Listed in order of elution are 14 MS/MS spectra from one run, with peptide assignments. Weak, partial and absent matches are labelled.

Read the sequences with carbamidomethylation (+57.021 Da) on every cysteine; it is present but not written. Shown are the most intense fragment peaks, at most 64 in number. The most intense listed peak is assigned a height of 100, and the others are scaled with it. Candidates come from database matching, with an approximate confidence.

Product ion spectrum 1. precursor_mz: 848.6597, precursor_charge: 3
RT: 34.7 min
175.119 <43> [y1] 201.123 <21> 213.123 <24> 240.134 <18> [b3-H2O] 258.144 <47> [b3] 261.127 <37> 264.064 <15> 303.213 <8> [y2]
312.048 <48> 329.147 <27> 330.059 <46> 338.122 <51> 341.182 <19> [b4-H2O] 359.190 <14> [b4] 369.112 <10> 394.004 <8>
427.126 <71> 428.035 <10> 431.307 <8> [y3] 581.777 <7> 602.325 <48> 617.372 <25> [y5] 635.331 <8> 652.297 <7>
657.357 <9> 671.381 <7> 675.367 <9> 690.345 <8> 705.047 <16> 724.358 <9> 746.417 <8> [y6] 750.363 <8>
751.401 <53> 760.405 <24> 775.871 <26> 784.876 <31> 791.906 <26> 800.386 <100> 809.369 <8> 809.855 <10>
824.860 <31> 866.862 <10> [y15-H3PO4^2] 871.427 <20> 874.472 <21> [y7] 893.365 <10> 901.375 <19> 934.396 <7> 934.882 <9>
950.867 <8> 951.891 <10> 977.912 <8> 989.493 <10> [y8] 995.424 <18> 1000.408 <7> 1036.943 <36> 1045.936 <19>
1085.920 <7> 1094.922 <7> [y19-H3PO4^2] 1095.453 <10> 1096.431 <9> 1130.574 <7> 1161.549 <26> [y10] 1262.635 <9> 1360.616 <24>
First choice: TGVTSTS(ph)DS(ph)EEEGDDQEGEKKR
Match confidence: 65%
Lower-ranked matches: TGVTST(ph)SDS(ph)EEEGDDQEGEKKR (prob. 15%); TGVTS(ph)TSDS(ph)EEEGDDQEGEKKR (prob. 10%)

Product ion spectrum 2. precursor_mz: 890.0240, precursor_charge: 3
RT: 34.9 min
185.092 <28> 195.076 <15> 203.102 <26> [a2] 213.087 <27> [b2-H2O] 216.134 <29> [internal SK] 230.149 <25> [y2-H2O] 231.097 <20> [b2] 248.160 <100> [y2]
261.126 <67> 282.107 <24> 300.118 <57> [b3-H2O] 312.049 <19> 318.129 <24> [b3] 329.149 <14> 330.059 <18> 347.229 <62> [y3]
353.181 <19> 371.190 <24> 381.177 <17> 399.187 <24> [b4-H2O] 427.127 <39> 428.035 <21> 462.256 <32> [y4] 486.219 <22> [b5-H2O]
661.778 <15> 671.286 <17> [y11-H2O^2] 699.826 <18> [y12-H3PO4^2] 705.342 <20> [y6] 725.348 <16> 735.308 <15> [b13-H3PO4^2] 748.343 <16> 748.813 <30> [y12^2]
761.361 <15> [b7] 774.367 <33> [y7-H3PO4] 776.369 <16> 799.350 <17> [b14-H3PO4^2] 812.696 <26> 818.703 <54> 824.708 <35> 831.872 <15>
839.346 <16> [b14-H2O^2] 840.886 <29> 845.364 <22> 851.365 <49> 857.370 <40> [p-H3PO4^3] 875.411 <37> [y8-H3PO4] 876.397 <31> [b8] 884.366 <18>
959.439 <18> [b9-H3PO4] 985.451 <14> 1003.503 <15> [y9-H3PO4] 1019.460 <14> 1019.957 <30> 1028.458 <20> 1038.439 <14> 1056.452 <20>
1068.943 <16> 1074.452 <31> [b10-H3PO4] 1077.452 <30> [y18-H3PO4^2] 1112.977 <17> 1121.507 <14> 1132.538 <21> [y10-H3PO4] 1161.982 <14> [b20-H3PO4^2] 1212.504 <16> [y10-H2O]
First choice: ETSVSKEDT(ph)DHEEKTS(ph)NEDVTK
Match confidence: 80%
Lower-ranked matches: ETSVS(ph)KEDTDHEEKTS(ph)NEDVTK (prob. 15%)

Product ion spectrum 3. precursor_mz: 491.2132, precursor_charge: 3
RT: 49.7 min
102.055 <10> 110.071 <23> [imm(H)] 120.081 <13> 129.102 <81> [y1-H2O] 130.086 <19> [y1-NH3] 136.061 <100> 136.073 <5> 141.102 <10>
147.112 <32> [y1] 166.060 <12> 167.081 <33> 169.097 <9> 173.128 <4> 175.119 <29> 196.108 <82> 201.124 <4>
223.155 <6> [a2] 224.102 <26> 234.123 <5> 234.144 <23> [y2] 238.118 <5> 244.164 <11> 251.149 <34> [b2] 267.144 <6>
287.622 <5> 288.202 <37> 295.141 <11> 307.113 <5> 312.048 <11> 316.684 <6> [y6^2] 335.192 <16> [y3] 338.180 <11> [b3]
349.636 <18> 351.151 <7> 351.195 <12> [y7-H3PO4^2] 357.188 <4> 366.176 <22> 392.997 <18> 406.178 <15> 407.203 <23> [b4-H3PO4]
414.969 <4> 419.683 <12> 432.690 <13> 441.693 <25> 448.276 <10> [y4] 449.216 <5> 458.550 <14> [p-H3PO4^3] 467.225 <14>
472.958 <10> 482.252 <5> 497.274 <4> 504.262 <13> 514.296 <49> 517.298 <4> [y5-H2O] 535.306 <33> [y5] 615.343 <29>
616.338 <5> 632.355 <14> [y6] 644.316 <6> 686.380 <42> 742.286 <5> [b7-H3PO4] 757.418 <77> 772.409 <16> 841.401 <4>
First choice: LHSS(ph)PAS(ph)PSLTSK
Match confidence: 95%
Theoretical neutral mass: 1470.6157 Da | Share of listed intensity explained: 30% | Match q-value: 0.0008

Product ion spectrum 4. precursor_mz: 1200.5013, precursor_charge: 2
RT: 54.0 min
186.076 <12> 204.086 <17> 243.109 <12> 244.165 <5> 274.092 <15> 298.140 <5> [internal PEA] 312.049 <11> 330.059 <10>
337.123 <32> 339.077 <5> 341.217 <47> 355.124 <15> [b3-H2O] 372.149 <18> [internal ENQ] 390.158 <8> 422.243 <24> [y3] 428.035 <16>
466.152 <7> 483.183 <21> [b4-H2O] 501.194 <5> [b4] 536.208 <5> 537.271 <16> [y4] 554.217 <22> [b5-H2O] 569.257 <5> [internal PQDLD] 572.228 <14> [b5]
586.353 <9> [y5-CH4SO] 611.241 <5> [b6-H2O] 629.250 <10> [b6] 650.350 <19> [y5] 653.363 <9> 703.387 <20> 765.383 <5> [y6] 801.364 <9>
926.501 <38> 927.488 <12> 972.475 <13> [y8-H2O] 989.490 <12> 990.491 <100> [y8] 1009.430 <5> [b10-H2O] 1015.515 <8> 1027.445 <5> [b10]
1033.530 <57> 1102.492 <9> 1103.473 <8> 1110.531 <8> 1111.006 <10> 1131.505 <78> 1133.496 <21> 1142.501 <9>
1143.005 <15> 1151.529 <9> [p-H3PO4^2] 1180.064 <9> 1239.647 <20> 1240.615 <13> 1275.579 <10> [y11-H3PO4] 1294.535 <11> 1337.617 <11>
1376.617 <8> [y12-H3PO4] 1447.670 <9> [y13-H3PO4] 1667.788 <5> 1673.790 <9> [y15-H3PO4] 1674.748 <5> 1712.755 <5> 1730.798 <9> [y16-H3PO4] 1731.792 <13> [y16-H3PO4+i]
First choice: EENQAGPEATTS(ph)DPQDLDM(ox)KK
Match confidence: 75%
Lower-ranked matches: EENQAGPEATT(ph)SDPQDLDM(ox)KK (prob. 20%)

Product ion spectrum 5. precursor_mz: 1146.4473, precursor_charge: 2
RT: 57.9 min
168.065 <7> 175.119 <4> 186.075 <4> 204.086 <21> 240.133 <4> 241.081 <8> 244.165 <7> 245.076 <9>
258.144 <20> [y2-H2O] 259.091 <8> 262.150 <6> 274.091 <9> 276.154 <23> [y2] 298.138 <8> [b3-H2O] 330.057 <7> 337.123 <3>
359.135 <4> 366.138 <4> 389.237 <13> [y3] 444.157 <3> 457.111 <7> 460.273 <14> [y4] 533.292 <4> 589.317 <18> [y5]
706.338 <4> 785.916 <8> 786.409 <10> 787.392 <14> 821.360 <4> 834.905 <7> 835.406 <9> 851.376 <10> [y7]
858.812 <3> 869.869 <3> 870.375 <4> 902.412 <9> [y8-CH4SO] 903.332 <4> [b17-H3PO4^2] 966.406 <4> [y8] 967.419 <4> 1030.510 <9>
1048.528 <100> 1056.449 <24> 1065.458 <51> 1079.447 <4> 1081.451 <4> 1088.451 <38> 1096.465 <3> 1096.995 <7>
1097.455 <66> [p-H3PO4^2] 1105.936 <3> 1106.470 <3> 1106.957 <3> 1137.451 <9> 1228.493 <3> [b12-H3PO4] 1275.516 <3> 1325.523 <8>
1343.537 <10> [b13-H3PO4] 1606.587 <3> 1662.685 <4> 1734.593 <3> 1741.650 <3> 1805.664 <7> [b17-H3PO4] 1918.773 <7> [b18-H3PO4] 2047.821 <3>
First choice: ESVAS(ph)GDDRAEEDM(ox)DEALEK
Match confidence: 30%
Lower-ranked matches: ESVAS(ph)GDDRAEEDM(ox)DEAIEK (prob. 30%); ES(ph)VASGDDRAEEDM(ox)DEALEK (prob. 25%)

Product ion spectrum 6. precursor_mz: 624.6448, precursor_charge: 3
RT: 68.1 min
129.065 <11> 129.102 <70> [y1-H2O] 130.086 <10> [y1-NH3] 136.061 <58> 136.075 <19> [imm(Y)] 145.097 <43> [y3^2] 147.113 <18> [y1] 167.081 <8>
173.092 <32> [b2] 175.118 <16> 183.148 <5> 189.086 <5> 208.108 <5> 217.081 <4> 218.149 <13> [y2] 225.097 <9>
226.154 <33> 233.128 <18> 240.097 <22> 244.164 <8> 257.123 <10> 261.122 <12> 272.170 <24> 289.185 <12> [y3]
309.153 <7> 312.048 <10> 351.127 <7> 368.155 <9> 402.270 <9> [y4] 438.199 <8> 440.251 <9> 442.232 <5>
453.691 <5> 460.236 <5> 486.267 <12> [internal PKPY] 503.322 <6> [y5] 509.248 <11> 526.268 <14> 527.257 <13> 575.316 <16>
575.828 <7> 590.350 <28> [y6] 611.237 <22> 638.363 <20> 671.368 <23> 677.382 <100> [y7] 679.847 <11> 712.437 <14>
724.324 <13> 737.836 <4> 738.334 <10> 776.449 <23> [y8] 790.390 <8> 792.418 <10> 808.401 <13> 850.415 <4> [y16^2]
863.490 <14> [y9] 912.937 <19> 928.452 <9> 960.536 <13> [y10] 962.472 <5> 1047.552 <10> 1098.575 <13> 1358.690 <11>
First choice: ATPKPYSS(ph)PSVSSTLAAK
Match confidence: 40%
Lower-ranked matches: ATPKPY(ph)SSPSVSSTLAAK (prob. 35%); ATPKPYS(ph)SPSVSSTLAAK (prob. 20%)

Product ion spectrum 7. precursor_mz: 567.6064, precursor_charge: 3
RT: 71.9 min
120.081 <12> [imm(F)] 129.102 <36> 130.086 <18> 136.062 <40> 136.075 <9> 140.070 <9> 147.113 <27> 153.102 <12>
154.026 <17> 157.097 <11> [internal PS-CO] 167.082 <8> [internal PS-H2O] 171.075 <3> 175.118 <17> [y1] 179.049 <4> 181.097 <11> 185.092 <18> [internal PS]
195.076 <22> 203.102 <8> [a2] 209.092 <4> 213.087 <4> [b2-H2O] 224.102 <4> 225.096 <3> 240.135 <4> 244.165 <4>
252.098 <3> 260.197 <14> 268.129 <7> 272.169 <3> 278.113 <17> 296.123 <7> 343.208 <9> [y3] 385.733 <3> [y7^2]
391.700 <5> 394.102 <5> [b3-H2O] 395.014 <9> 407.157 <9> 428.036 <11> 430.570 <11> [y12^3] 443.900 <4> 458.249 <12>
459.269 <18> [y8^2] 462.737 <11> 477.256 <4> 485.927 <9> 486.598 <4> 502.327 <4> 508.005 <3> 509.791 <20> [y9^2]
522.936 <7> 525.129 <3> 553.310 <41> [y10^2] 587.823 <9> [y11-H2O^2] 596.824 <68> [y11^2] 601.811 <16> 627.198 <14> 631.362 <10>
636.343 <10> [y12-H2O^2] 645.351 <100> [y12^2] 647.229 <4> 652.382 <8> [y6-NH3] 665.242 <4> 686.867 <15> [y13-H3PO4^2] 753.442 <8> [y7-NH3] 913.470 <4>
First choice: ETT(ph)PSSTFTGIRPAR
Match confidence: 95%
Theoretical neutral mass: 1699.7931 Da | Share of listed intensity explained: 49%

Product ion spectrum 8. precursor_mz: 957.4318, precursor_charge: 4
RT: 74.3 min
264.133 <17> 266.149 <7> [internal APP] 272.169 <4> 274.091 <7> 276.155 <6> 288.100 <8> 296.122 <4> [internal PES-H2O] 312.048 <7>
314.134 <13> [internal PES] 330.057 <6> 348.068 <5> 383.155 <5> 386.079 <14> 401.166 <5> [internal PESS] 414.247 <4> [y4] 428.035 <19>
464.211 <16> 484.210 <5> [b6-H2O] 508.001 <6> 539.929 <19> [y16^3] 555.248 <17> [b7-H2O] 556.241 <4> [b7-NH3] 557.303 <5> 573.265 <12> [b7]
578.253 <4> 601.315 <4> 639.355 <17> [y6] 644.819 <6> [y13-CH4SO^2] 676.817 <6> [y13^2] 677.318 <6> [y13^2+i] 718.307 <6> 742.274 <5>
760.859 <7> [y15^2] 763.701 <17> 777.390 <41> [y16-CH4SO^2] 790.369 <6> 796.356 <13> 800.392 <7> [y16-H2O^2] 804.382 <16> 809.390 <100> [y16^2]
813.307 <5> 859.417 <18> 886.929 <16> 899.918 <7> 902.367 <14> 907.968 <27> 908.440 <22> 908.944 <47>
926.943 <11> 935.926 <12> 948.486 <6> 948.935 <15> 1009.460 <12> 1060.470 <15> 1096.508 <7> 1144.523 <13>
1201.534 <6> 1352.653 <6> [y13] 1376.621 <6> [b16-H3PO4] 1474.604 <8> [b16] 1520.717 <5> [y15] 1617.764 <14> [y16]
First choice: AGQGTSAPPEAS(ph)PTAAPESSTSFPPAPTSGM(ox)SHPQPAAR
Match confidence: 40%

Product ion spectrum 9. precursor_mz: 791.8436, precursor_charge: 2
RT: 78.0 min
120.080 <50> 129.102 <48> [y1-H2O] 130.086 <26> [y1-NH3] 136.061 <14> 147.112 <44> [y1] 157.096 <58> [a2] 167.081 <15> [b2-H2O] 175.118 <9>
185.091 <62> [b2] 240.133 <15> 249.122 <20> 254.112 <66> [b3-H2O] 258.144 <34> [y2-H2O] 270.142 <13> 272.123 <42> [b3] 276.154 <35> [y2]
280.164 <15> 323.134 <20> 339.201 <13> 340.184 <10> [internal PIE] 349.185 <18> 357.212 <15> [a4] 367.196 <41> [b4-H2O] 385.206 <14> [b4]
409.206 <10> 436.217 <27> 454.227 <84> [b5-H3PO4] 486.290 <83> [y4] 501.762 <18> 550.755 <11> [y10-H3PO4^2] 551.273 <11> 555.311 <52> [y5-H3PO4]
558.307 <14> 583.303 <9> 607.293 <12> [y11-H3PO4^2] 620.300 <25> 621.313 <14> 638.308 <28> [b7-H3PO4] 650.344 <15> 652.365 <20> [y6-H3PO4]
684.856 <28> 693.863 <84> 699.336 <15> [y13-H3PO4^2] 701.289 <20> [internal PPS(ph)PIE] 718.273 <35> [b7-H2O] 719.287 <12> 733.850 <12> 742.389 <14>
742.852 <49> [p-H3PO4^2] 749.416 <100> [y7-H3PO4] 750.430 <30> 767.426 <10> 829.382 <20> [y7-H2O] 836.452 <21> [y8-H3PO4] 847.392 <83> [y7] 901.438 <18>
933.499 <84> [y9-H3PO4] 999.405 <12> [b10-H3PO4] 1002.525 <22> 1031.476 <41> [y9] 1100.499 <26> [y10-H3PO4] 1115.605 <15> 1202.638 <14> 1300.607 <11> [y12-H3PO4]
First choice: SPSLS(ph)PSPPS(ph)PIEK
Match confidence: 50%
Lower-ranked matches: SPSLS(ph)PSPPS(ph)PLEK (prob. 50%)

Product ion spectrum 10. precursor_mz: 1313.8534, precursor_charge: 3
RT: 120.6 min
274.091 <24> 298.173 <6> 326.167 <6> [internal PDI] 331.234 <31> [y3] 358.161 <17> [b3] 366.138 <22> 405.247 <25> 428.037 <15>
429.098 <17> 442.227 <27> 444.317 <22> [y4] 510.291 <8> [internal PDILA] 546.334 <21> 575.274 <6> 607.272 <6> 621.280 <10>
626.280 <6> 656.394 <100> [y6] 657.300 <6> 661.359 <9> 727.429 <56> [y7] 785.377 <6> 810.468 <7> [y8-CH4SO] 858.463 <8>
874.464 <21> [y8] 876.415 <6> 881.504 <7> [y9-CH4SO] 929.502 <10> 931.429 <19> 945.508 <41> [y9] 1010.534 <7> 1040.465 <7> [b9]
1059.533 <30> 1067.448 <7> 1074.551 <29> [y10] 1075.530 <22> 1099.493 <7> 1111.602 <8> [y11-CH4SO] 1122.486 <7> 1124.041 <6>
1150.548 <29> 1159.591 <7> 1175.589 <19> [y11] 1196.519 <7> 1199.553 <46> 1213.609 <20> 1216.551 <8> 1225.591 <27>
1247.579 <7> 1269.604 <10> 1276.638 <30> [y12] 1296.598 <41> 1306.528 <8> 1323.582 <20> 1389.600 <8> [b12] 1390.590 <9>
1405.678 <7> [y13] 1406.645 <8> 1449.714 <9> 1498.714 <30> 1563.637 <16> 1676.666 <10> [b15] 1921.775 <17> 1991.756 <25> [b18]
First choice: IDEPSTPYHSMMGDDEDACS(ph)DTETTEAM(ox)APDILAK
Match confidence: 55%
Lower-ranked matches: IDEPSTPYHSMMGDDEDACSDT(ph)ETTEAM(ox)APDILAK (prob. 20%); IDEPSTPYHS(ph)MMGDDEDACSDTETTEAM(ox)APDILAK (prob. 10%)

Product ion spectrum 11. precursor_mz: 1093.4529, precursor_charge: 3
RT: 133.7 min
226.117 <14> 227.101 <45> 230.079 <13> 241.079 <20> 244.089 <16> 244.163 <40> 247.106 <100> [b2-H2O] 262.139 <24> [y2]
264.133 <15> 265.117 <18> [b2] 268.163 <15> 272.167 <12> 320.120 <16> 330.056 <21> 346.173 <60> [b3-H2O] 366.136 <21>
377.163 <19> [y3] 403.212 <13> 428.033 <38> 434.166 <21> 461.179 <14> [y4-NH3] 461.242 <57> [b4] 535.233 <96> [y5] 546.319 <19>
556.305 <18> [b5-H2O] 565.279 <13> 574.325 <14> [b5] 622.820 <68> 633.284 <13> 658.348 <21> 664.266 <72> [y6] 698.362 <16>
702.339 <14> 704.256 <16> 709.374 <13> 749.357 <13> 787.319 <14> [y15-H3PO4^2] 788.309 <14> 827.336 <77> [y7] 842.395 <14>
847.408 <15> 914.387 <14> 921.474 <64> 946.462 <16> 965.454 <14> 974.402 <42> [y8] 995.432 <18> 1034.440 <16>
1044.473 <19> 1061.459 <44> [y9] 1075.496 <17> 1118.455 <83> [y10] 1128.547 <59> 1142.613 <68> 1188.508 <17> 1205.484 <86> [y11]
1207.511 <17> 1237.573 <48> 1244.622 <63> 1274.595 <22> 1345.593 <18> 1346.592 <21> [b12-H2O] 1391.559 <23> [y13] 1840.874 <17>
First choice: YTVPLPS(ph)PVQDSENLS(ph)GESGSFYEGTDDK
Match confidence: 60%
Lower-ranked matches: YTVPLPS(ph)PVQDS(ph)ENLSGESGSFYEGTDDK (prob. 15%); YTVPLPSPVQDS(ph)ENLS(ph)GESGSFYEGTDDK (prob. 15%)

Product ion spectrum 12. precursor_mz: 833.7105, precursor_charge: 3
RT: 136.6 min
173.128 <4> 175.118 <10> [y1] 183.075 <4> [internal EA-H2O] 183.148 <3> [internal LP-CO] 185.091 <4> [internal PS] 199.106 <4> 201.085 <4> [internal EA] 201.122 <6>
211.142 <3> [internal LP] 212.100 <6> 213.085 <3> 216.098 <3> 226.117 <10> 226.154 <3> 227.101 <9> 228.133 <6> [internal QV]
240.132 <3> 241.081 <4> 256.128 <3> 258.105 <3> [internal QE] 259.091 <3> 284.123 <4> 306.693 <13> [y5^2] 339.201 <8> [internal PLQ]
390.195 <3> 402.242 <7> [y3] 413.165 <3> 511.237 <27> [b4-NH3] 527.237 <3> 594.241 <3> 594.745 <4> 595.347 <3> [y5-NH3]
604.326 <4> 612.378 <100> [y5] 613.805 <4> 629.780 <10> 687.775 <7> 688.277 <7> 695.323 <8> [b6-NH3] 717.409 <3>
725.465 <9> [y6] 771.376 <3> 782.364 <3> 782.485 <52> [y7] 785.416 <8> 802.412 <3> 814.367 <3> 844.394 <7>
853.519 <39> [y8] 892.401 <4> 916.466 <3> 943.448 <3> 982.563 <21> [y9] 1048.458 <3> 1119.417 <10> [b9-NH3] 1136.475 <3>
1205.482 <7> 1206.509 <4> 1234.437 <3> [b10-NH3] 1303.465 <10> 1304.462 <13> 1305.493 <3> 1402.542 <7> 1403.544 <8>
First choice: QGWRPSS(ph)QEDS(ph)VEAGLPLQVR
Match confidence: 75%
Lower-ranked matches: QGWRPS(ph)SQEDS(ph)VEAGLPLQVR (prob. 15%)

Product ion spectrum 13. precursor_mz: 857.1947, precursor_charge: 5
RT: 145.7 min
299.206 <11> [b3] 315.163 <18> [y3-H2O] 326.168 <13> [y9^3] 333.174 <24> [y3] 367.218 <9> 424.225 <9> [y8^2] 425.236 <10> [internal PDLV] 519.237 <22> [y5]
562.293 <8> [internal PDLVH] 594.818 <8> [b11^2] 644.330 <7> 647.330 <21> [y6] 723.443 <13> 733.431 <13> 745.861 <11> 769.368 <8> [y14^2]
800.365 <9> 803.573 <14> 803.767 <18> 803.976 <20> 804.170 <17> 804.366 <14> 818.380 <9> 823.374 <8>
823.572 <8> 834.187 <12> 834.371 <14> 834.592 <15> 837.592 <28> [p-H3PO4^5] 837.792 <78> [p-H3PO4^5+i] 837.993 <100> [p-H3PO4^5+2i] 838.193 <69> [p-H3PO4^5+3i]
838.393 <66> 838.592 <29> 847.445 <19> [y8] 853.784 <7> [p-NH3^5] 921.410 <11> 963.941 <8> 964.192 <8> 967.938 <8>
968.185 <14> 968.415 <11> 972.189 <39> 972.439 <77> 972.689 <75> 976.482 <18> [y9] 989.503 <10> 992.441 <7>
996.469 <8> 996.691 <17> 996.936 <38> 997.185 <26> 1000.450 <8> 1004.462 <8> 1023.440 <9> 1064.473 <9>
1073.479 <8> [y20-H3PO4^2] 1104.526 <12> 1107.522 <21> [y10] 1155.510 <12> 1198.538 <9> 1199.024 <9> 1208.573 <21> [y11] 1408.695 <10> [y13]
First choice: VAKPDLVHQEAVDKEESYES(ph)SGEHESLTMESLKADEGK
Match confidence: 40%
Lower-ranked matches: VAKPDLVHQEAVDKEESYESS(ph)GEHESLTMESLKADEGK (prob. 30%); VAKPDLVHQEAVDKEES(ph)YESSGEHESLTMESLKADEGK (prob. 10%); VAKPDLVHQEAVDKEESY(ph)ESSGEHESLTMESLKADEGK (prob. 5%)

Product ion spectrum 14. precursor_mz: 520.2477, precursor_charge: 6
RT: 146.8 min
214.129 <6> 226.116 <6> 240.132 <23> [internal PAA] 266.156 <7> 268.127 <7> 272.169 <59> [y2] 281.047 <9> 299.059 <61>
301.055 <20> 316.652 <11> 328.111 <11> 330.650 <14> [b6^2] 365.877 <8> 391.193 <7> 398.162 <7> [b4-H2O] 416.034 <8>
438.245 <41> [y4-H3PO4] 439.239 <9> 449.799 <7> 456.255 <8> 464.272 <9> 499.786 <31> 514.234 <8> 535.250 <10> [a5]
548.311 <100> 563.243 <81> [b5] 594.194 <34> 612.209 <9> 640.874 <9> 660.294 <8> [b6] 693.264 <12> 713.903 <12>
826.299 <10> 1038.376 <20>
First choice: GDKDFPPAAAQVAHQKPHASM(ox)DKHPS(ph)PR
Match confidence: 60%

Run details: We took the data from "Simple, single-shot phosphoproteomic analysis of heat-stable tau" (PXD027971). Organisms in this study: Macaca mulatta and Rattus norvegicus. Conditions of this sample: material: dorsolateral prefrontal cortex; time: 25.3 years of age; age group: aged; extract: heat-stable fraction, TiO2 phosphopeptide enrichment. Protease for the digest: trypsin. Data were collected on Q Exactive.